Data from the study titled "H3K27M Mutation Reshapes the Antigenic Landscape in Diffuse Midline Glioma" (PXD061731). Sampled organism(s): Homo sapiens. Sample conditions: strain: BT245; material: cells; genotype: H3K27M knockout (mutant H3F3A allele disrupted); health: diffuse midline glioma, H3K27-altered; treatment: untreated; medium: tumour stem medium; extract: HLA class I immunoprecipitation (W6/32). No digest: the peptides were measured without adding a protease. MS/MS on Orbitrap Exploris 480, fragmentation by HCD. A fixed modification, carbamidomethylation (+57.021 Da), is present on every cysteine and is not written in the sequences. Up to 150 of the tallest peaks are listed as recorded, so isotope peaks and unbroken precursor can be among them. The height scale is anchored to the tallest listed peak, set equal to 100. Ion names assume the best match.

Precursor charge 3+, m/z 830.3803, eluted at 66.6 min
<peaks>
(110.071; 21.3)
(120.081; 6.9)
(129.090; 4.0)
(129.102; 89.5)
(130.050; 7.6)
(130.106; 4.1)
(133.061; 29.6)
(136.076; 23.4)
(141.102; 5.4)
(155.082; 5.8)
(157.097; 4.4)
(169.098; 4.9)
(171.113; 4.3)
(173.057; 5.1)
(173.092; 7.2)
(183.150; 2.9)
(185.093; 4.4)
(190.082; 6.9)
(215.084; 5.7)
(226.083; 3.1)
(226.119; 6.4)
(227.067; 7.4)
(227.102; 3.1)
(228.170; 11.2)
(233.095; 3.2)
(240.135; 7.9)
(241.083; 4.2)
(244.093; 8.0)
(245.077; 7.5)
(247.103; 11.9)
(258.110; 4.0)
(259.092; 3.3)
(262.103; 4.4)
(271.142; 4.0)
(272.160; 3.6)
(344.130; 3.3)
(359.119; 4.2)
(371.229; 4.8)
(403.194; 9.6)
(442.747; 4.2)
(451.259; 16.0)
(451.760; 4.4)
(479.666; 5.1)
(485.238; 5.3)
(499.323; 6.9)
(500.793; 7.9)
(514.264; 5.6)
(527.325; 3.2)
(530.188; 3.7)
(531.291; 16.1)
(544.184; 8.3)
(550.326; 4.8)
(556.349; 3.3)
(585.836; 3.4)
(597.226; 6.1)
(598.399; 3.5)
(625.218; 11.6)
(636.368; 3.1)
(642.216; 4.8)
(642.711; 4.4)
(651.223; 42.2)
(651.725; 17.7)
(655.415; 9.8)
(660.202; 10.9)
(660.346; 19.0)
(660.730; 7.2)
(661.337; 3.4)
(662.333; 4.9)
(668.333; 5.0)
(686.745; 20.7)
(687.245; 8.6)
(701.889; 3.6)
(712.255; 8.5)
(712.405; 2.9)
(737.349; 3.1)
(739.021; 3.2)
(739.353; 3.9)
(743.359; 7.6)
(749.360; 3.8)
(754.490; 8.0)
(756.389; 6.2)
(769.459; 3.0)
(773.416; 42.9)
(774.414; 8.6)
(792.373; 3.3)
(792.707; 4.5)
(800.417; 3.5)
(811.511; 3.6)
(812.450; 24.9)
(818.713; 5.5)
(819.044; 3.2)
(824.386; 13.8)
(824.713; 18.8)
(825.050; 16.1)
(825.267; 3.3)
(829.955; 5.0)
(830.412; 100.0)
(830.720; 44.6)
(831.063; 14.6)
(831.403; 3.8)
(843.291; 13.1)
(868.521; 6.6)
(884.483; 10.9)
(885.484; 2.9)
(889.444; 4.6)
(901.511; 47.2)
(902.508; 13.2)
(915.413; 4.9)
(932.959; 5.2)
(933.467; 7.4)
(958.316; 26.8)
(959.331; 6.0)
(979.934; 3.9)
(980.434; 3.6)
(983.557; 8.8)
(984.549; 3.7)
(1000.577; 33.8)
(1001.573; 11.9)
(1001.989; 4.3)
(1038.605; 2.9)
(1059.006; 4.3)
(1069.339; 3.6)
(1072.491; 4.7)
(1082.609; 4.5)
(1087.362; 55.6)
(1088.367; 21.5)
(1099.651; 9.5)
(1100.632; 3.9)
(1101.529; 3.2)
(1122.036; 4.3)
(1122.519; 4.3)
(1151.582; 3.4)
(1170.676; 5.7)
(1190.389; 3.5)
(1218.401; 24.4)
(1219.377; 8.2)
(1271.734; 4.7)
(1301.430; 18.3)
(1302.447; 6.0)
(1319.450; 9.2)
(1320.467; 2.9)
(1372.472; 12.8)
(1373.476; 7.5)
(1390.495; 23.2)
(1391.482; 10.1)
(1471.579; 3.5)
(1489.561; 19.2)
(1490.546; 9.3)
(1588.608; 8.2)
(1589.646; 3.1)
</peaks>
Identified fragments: 133.061 y1, 190.082 y2, 247.103 y3, 403.194 y5, 531.291 y6, 773.416 y8, 901.511 y9, 451.259 y9++, 1000.577 y10, 500.793 y10++, 1099.651 y11, 550.326 y11++, 1170.676 y12, 1271.734 y13, 636.368 y13++, 701.889 y14++, 889.444 y17++, 932.959 y18++, 1059.006 y20++, 130.050 b1, 245.077 b2, 625.218 b5, 712.255 b6, 843.291 b7, 958.316 b8, 479.666 b8++, 1087.362 b9, 544.184 b9++, 1218.401 b10, 1319.450 b11, 1390.495 b12, 1489.561 b13, 1588.608 b14, 915.413 b16++, 979.934 b17++, 1072.491 b19++, 173.057 y2-NH3, 514.264 y6-NH3, 756.389 y8-NH3, 884.483 y9-NH3, 442.747 y9-NH3++, 983.557 y10-NH3, 1082.609 y11-NH3, 227.067 b2-H2O, 1301.430 b11-H2O, 651.223 b11-H2O++, 1372.472 b12-H2O, 686.745 b12-H2O++, 597.226 a5, 824.386 precursor-H2O+++, 129.102 int. GV-CO, 155.082 int. TA-H2O, 157.097 int. GV, 171.113 int. AV, 173.092 int. TA, 215.084 int. MT-H2O, 228.170 int. VK, 233.095 int. MT, 244.093 int. DQ, 271.142 int. GVGG, 272.160 int. TAV, 359.119 int. DQD, 371.229 int. KIE, 499.323 int. KIEK, 110.071 imm. H, 130.106 int. GV-CO isotope, 451.760 y9++ isotope, 651.725 b11-H2O++ isotope, 687.245 b12-H2O++ isotope, 774.414 y8 isotope, 824.713 precursor-H2O+++ isotope, 825.050 precursor-H2O+++ 2nd isotope, 885.484 y9-NH3 isotope, 902.508 y9 isotope, 933.467 y18++ isotope, 980.434 b17++ isotope, 1001.573 y10 isotope, 1088.367 b9 isotope, 1373.476 b12-H2O isotope
Top candidate: (+42.01)-SDQDHSMDEMTAVVKIEKGVGGN
Estimated confidence: near certain
PTMs: acetylation on the N-terminus
Mass error: -0.8 ppm
Cleavages seen: 21 of 22
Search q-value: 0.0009
Protein: Transcription factor Sp1 (SP1, P08047)
Position in protein: 2-24
Protein's organism: Homo sapiens
Observed mass: 2488.119 Da
Residues the ladder does not order: D4-H5